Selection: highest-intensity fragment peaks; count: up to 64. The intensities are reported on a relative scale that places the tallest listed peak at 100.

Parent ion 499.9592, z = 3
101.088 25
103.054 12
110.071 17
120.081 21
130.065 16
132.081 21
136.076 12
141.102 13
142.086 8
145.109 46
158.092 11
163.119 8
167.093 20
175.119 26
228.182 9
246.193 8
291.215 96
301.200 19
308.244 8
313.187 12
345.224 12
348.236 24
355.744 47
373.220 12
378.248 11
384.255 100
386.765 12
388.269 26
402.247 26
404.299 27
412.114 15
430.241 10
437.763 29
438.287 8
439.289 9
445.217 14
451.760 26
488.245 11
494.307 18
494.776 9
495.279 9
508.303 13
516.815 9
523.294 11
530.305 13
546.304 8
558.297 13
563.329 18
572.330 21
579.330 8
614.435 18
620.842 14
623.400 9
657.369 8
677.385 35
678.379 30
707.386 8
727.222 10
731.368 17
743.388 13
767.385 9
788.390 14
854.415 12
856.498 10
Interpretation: [iTRAQ4plex]-LDGSVD[Carbamidomethyl]FK[iTRAQ4plex]K[iTRAQ4plex]
Chance of being right: 60%
Other contenders: something unlisted 40%
Peak labels:
| m/z | ion |
|---|---|
| 291.215 | y1 |
| 355.744 | y3(2+) |
| 563.329 | y7(2+) |
| 620.842 | y8(2+) |
| 373.220 | b2 |
| 430.241 | b3 |
| 788.390 | b6 |
| 345.224 | a2 |
| 402.247 | a3 |
| 120.081 | immonium F |
| 145.109 | cleaved tag |

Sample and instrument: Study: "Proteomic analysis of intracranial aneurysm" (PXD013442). The sample material stems from Homo sapiens. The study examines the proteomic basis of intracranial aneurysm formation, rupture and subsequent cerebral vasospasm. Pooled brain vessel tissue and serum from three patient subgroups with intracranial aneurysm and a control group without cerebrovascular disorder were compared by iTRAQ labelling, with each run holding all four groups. Conditions of this sample: material: brain vessel tissue; groups in itraq mix: control and three intracranial aneurysm subgroups (pooled). Proteolytic enzyme: trypsin. Spectra were recorded on LTQ Orbitrap using HCD fragmentation.